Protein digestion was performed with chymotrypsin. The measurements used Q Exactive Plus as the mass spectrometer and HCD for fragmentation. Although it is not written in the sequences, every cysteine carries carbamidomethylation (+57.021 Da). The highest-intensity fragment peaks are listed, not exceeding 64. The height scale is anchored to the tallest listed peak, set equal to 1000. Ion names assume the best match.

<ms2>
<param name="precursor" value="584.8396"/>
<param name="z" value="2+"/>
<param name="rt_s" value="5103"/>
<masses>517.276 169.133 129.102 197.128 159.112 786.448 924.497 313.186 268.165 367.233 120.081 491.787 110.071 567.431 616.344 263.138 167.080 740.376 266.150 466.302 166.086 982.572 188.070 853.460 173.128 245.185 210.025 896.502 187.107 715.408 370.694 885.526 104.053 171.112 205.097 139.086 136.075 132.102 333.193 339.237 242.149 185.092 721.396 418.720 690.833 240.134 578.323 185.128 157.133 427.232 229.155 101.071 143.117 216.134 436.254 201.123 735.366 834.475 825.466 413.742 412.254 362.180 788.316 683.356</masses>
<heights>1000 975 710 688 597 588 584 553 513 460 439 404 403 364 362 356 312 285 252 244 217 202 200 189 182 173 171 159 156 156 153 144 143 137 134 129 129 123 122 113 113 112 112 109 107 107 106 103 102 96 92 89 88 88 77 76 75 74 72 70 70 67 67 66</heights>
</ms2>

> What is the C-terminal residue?
Tryptophan, W.

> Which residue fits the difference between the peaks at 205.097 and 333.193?
Measured gap 128.096 versus residue mass 128.095: a match to lysine (K).

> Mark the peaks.
159.112 → a2+
187.107 → b2+
205.097 → y1+
266.150 → b3-H2O+
268.165 → internal-PVA
313.186 → internal-PSK
333.193 → y2+
367.233 → internal-VPVA
412.254 → internal-VPSK
436.254 → b5-H2O+
466.302 → internal-PVAVV
491.787 → y9++
517.276 → y4+
616.344 → y5+
715.408 → y6+
786.448 → y7+
885.526 → y8+
982.572 → y9+

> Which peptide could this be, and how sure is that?
SVPVAVVPSKW
Match probability: 99%

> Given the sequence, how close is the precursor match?
The calculated m/z equals 584.8399; accordingly, the error equals -0.5 ppm.